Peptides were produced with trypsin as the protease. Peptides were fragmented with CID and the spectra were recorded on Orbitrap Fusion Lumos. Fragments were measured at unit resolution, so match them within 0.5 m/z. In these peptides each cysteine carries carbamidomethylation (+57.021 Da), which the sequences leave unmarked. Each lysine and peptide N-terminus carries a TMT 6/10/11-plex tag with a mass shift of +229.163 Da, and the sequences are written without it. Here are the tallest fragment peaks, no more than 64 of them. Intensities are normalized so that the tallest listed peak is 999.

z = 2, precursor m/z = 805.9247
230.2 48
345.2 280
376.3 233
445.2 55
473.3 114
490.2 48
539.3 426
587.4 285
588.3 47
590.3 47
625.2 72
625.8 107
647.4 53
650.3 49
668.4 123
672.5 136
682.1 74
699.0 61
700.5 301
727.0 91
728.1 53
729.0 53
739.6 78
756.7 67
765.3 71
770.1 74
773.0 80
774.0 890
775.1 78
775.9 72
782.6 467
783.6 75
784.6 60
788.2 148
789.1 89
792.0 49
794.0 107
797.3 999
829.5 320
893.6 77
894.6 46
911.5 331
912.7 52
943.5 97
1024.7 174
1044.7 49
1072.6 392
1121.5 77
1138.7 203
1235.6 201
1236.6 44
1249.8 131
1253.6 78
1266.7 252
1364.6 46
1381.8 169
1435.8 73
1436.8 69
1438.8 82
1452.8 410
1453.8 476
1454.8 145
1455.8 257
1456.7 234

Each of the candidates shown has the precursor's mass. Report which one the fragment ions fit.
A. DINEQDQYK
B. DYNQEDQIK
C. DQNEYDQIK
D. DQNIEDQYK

D, which is DQNIEDQYK. Compare the matched b and y ions: 8 for A, 4 for B, 8 for C and 14 for D.

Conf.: firm
Labelled peaks:
  345.2 b1+
  376.3 y1+
  445.2 a2+
  473.3 b2+
  539.3 y2+
  587.4 b3+
  588.3 b3+ isotope
  672.5 a4+
  700.5 b4+
  782.6 y4+
  783.6 y4+ isotope
  797.3 precursor-H2O++
  829.5 b5+
  893.6 y5-H2O+
  894.6 y5-H2O+ isotope
  911.5 y5+
  912.7 y5+ isotope
  1024.7 y6+
  1044.7 a7+
  1072.6 b7+
  1138.7 y7+
  1235.6 b8+
  1236.6 b8+ isotope
  1249.8 y8-NH3+
  1266.7 y8+